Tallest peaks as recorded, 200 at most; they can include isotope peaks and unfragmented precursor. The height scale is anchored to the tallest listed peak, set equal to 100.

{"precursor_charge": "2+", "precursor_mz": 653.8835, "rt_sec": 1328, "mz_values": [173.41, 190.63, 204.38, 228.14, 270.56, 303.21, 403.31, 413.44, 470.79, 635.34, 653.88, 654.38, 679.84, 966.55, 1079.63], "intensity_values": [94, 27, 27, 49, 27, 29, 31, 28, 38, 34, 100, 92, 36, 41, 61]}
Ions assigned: 303.21 y(2) +KR, 966.55 y(8), 1079.63 y(9) +L, 228.14 b(2) +VQ, 653.88 p++, 654.38 p++ 13C
Candidate: VQLAQLVHDKR
Conf.: 0.90
Elemental formula: C57H99N19O16 | Mass error: +0.6 ppm | Explained intensity: 52% | Bond coverage: 3 of 10 | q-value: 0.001 | Protein match: Pilus assembly protein, PilO (FEAC_24830, A0A0D8FR94)

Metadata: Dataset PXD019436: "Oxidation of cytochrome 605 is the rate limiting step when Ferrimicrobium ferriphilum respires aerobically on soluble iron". The sample comes from Ferrimicrobium acidiphilum DSM 19497. Conditions of this sample: strain: DSM 19497; material: cells. Protease used: trypsin. Fragmentation was carried out by HCD, with Orbitrap Fusion as the instrument.